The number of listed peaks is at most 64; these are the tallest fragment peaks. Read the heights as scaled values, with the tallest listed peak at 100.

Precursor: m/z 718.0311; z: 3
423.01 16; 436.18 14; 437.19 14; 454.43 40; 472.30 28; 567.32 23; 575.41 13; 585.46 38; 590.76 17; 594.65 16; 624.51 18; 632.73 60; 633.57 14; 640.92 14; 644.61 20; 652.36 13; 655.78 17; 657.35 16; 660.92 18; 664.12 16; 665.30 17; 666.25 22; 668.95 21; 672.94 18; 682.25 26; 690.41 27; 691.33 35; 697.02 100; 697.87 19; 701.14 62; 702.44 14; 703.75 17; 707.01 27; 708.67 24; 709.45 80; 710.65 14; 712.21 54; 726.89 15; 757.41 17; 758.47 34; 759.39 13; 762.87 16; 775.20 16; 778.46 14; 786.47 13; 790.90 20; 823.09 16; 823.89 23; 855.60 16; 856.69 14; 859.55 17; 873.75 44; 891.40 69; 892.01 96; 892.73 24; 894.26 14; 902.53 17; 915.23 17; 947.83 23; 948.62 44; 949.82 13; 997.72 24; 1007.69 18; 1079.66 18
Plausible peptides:
  GTVIHEVHVQM[Oxidation]QELSLGMK [likely, 75%]
  GTVIHEVHVQMQELSLGM[Oxidation]K [unlikely, 20%]
Positional isomers that this scan does not fully resolve.
Protein's organism: Homo sapiens | Neutral mass: 2151.071 Da
Peak assignments (first sequence): y15++ = 891.40; y16+++ = 632.73; p-H2O+++ = 712.21; y13++ = 758.47; y17++ = 997.72; b11++ = 624.51; y10++ = 590.76; y14++ = 823.09

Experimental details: Sample organism: Homo sapiens. The peptides result from digestion with trypsin. Spectra were recorded on LTQ Orbitrap Velos using CID fragmentation. Expect fragment mass errors of up to 0.5 m/z.